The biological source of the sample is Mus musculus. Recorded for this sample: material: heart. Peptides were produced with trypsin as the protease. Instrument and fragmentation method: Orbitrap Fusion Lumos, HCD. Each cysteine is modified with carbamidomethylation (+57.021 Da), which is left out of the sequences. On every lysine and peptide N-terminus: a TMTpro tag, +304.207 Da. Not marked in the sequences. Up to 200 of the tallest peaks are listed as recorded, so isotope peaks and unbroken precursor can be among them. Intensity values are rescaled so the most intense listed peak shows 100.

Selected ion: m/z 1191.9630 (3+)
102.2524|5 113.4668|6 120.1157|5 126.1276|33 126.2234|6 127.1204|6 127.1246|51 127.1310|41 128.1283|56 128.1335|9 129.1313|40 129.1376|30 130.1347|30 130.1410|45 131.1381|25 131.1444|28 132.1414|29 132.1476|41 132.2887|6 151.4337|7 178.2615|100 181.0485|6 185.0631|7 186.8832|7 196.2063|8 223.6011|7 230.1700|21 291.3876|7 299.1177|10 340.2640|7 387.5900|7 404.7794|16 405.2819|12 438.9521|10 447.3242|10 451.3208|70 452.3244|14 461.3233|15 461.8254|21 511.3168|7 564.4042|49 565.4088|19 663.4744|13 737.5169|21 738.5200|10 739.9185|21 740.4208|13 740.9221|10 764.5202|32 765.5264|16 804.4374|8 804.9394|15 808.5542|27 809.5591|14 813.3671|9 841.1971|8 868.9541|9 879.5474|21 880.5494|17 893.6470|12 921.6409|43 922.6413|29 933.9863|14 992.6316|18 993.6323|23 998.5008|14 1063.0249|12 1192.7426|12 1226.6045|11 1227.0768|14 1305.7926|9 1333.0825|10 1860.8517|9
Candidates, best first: {"KAIPAGCGDEEEEEEESILDTVLK": "high"}
Molecular formula: C135[13C]21H256N30[15N]6O55S
Monoisotopic mass: 3572.8589 Da
Mass error: +2.3 ppm
Measured neutral mass: 3572.867 Da
Assignments:
* 126.1276 = reporter ion
* 127.1204 = reporter ion
* 127.1246 = reporter ion
* 127.1310 = reporter ion
* 128.1283 = reporter ion
* 128.1335 = reporter ion
* 129.1313 = reporter ion
* 129.1376 = reporter ion
* 130.1347 = reporter ion
* 130.1410 = reporter ion
* 131.1381 = reporter ion
* 131.1444 = reporter ion
* 132.1414 = reporter ion
* 132.1476 = reporter ion
* 404.7794 = b2 2+
* 405.2819 = b2 2+ 13C
* 451.3208 = y1
* 452.3244 = y1 13C
* 461.3233 = b3 2+
* 564.4042 = y2
* 565.4088 = y2 13C
* 663.4744 = y3
* 737.5169 = b1
* 738.5200 = b1 13C
* 739.9185 = b9 2+
* 740.4208 = b9 2+ 13C
* 740.9221 = b9 2+ 13C2
* 764.5202 = y4
* 765.5264 = y4 13C
* 804.4374 = b10 2+
* 804.9394 = b10 2+ 13C
* 808.5542 = b2
* 809.5591 = b2 13C
* 868.9541 = b11 2+
* 879.5474 = y5
* 880.5494 = y5 13C
* 893.6470 = a3
* 921.6409 = b3
* 922.6413 = b3 13C
* 992.6316 = y6